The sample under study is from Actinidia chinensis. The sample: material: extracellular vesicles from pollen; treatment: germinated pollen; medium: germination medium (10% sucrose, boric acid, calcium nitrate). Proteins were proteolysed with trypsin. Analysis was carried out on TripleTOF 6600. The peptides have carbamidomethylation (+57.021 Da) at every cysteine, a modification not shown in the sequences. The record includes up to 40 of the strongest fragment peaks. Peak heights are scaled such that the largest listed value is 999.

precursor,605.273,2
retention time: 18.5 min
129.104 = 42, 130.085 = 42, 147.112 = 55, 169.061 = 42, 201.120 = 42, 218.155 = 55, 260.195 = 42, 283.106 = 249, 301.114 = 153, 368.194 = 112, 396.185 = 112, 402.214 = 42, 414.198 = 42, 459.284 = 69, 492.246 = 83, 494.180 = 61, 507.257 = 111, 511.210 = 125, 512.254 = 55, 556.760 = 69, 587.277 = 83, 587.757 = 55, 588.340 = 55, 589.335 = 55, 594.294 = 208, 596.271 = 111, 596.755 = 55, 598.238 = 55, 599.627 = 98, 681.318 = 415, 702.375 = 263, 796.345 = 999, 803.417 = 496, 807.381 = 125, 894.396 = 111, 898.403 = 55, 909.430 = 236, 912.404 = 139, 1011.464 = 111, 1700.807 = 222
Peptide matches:
1) EGNLDSSSCLK (0.99)
Molecular formula: C47H80N14O21S
Calculated monoisotopic mass: 1208.5343 Da
Share of listed intensity explained: 56%
Bond coverage: 7 of 10
Organism: Actinidia chinensis
Fragment assignments:
- y1-NH3, 130.085
- y1, 147.112
- b2-H2O, 169.061
- y2, 260.195
- b3-H2O, 283.106
- b3, 301.114
- b4-H2O, 396.185
- y3-H2O, 402.214
- b4, 414.198
- y4, 507.257
- b5-H2O, 511.210
- y5, 594.294
- p-H2O++, 596.271
- p-NH3++, 596.755
- b6-H2O, 598.238
- y6, 681.318
- y7, 796.345
- y8, 909.430